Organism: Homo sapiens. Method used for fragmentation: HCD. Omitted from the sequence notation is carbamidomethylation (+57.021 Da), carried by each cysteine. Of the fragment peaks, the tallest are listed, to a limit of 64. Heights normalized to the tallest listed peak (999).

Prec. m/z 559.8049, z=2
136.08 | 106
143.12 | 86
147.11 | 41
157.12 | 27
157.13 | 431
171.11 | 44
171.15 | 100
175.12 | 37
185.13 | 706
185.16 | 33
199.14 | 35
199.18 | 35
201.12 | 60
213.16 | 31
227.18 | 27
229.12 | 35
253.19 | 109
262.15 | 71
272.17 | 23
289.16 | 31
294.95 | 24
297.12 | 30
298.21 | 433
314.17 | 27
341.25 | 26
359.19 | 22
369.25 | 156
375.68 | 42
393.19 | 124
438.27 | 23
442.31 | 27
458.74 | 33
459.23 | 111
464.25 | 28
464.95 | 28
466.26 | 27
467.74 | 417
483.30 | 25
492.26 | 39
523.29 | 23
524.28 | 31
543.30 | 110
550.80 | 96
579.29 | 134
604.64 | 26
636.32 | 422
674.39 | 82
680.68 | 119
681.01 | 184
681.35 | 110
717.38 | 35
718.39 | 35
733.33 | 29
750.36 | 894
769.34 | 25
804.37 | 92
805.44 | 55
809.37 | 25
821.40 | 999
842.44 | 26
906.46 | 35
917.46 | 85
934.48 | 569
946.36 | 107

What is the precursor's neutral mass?
1117.595 Da, calculated as (m/z − 1.00728) × 2.

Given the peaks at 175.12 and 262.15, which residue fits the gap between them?
Observed difference: 87.03. Matching residue: serine (S). Residue mass: 87.03.

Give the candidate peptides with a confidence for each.
ALLANGSVMSR 0.99

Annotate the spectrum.
a2 at 157.13 | y1 at 175.12 | b2 at 185.13 | int. LL-CO at 199.18 | int. LL at 227.18 | y2 at 262.15 | b3 at 298.21 | a4 at 341.25 | b4 at 369.25 | y7++ at 375.68 | y3 at 393.19 | y9-H2O++ at 458.74 | y9-NH3++ at 459.23 | y9++ at 467.74 | b5 at 483.30 | y4 at 492.26 | b6-NH3 at 523.29 | y10++ at 524.28 | precursor-H2O++ at 550.80 | y5 at 579.29 | y6 at 636.32 | y7-NH3 at 733.33 | y7 at 750.36 | y8-NH3 at 804.37 | y8 at 821.40 | y9-NH3 at 917.46 | y9 at 934.48

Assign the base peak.
The signal at m/z 821.40 is annotated y8: the last 8 residues (ANGSVMSR), charge 1+.

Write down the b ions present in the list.
b2, b3, b4 and b5.